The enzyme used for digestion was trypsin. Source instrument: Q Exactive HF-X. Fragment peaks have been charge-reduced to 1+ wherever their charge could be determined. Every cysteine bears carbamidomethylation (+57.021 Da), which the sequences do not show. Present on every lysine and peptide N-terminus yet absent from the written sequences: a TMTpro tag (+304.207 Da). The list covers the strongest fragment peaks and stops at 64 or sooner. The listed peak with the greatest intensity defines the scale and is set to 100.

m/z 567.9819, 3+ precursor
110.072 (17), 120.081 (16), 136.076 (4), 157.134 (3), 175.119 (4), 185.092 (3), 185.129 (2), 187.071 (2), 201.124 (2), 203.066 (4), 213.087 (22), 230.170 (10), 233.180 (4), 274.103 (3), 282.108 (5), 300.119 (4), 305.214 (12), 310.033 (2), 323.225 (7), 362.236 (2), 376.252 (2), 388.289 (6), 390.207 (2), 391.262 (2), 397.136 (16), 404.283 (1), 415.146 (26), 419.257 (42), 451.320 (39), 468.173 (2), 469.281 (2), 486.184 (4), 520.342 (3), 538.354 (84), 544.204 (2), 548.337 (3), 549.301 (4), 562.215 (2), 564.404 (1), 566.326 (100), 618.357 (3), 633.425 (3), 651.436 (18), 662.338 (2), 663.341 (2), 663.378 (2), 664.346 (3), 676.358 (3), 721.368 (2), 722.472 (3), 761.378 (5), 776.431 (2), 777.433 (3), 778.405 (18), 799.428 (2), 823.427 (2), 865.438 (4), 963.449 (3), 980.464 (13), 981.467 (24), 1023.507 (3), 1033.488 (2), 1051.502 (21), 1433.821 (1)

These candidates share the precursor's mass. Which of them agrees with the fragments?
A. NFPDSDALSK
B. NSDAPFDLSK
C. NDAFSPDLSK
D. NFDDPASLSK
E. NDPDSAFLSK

NFPDSDALSK, option A.

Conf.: confident, 99%
Peak annotations: [(451.32, "y1"), (538.35, "y2"), (651.44, "y3"), (722.47, "y4"), (419.26, "b1"), (566.33, "b2"), (663.38, "b3"), (778.41, "b4"), (865.44, "b5"), (980.46, "b6"), (1051.50, "b7"), (520.34, "y2-H2O"), (633.43, "y3-H2O"), (549.30, "b2-NH3"), (761.38, "b4-NH3"), (1033.49, "b7-H2O"), (391.26, "a1"), (1023.51, "a7"), (157.13, "AL-CO internal"), (185.09, "PD-CO internal"), (185.13, "AL internal"), (187.07, "DA internal"), (201.12, "LS internal"), (203.07, "DS internal"), (213.09, "PD internal"), (274.10, "SDA internal"), (282.11, "PDS-H2O internal"), (300.12, "PDS internal"), (415.15, "PDSD internal"), (486.18, "PDSDA internal"), (120.08, "immonium F"), (305.21, "cleaved tag")]